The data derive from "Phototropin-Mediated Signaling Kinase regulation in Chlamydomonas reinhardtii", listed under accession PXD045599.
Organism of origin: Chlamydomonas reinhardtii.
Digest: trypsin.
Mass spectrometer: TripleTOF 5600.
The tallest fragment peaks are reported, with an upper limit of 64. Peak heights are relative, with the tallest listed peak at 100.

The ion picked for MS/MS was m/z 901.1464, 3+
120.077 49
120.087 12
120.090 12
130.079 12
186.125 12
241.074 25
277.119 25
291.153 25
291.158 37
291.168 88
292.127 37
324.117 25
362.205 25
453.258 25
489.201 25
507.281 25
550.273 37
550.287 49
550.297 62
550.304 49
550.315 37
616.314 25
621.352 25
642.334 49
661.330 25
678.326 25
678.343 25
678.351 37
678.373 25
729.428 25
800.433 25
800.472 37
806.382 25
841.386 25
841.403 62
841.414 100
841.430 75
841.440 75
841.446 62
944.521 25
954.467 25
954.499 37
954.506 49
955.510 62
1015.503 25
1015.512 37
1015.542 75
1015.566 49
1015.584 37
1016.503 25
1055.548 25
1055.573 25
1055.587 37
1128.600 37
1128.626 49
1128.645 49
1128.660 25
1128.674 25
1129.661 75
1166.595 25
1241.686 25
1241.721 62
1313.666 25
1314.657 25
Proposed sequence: APGLGQYISGAILFEETLYQSTASGK
Confidence: strong, 90%
Modifications: none | Elemental formula: C122H189N29O40 | Precursor error: +19.5 ppm | Matched intensity: 19% | Bond coverage: 11 of 25 | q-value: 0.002 | Source protein: Fructose-bisphosphate aldolase 1, chloroplastic (ALDCHL, Q42690) | Position in protein: 84-109 | Peptide ends: one end was not made by the enzyme | Order taken from the database: A1-I8, S9-A11, F14-E16, S21-T22, S24-K26
Peak annotations: 291.168 (y3); 362.205 (y4); 550.287 (y6); 678.343 (y7); 841.403 (y8); 954.499 (y9); 1055.548 (y10); 800.433 (b8); 1015.512 (b11); 1128.600 (b12); 1241.686 (b13); 186.125 (y2-H2O)